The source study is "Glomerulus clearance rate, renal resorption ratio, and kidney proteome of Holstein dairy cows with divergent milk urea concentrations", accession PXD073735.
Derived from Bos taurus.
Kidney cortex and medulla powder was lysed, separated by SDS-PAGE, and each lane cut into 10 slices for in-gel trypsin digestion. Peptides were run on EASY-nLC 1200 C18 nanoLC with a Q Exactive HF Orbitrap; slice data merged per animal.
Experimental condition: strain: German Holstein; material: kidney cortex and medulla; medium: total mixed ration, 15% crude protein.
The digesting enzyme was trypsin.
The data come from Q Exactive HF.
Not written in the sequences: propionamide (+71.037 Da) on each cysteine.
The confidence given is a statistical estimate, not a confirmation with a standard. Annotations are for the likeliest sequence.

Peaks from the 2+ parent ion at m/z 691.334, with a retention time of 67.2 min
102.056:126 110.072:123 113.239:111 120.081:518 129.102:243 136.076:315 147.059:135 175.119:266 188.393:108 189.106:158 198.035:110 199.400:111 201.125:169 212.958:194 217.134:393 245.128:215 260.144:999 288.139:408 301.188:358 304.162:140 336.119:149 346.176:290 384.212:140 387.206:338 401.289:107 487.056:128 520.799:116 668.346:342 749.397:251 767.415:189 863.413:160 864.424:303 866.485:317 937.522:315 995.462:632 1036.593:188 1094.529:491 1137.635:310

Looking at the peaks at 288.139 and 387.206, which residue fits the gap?
A gap of 99.067 fits valine (V), residue mass 99.068.

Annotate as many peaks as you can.
102.056 is imm(E) | 120.081 is imm(F) | 147.059 is a1 | 175.119 is y1 | 260.144 is a2 | 288.139 is b2 | 304.162 is y2 | 387.206 is b3 | 749.397 is y6 | 864.424 is y7 | 995.462 is y8 | 1094.529 is y9

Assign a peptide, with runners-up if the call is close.
CLVMDVQAFER (confidence 99%)

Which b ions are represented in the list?
b2 and b3.

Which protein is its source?
cAMP-dependent protein kinase type II-alpha regulatory subunit (PRKAR2A, P00515), residues 356 to 366.

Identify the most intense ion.
You are looking at a2 at m/z 260.144, which corresponds to the first 2 residues (CL), charge 1+, minus CO.

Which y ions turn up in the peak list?
y1, y2, y6, y7, y8 and y9.